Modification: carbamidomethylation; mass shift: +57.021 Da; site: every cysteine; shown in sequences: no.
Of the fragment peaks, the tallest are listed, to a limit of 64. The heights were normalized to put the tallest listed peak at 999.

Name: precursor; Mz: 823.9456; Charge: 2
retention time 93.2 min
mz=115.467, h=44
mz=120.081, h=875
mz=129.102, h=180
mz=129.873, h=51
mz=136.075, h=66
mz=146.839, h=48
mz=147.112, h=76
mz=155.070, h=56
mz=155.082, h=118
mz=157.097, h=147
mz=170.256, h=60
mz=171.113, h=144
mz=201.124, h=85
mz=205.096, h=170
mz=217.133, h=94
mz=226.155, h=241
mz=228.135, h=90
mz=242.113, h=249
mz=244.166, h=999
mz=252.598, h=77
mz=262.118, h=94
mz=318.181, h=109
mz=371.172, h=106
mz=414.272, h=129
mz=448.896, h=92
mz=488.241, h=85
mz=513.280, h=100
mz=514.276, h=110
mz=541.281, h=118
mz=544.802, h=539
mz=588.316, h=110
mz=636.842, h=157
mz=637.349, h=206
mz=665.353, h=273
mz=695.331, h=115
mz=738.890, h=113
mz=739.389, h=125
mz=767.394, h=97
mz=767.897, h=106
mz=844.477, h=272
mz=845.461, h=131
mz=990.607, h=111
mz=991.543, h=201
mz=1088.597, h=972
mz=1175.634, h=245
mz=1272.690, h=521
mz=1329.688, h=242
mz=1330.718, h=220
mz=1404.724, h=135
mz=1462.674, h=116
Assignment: IGFGPSPFSLTEGLPK
Confidence: 99%
Modified residues: none; Chemical formula: C78H119N17O22; Theoretical neutral mass: 1645.8716 Da; Precursor error: +3.1 ppm; Bond coverage: 11 of 15; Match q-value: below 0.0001; Protein match: Neurofilament heavy polypeptide (Nefh, P19246); Location: 411-426; Residues whose order the peaks leave open: S9-E12, G13-L14
Peak assignments:
mz=115.467, h=44, label=?
mz=120.081, h=875, label=immonium F
mz=129.102, h=180, label=y1-H2O
mz=129.873, h=51, label=?
mz=136.075, h=66, label=?
mz=146.839, h=48, label=?
mz=147.112, h=76, label=y1
mz=155.070, h=56, label=?
mz=155.082, h=118, label=internal-GP
mz=157.097, h=147, label=?
mz=170.256, h=60, label=?
mz=171.113, h=144, label=b2
mz=201.124, h=85, label=internal-SL
mz=205.096, h=170, label=internal-GF
mz=217.133, h=94, label=?
mz=226.155, h=241, label=y2-H2O
mz=228.135, h=90, label=?
mz=242.113, h=249, label=internal-GPS
mz=244.166, h=999, label=y2
mz=252.598, h=77, label=?
mz=262.118, h=94, label=internal-GFG
mz=318.181, h=109, label=b3
mz=371.172, h=106, label=?
mz=414.272, h=129, label=y4
mz=448.896, h=92, label=?
mz=488.241, h=85, label=?
mz=513.280, h=100, label=?
mz=514.276, h=110, label=?
mz=541.281, h=118, label=b6-H2O
mz=544.802, h=539, label=y10++
mz=588.316, h=110, label=y11++
mz=636.842, h=157, label=y12++
mz=637.349, h=206, label=y12++ isotope
mz=665.353, h=273, label=y13++
mz=695.331, h=115, label=?
mz=738.890, h=113, label=y14++
mz=739.389, h=125, label=y14++ isotope
mz=767.394, h=97, label=y15++
mz=767.897, h=106, label=y15++ isotope
mz=844.477, h=272, label=y8
mz=845.461, h=131, label=?
mz=990.607, h=111, label=?
mz=991.543, h=201, label=y9
mz=1088.597, h=972, label=y10
mz=1175.634, h=245, label=y11
mz=1272.690, h=521, label=y12
mz=1329.688, h=242, label=y13
mz=1330.718, h=220, label=?
mz=1404.724, h=135, label=?
mz=1462.674, h=116, label=?

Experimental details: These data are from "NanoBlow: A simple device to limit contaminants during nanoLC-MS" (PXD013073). In terms of species, the sample is from Mus musculus. Experimental condition: material: brain tryptic digest; dose: 100 ng peptide injected. The digesting enzyme was trypsin. Spectra from Q Exactive, fragmentation method HCD.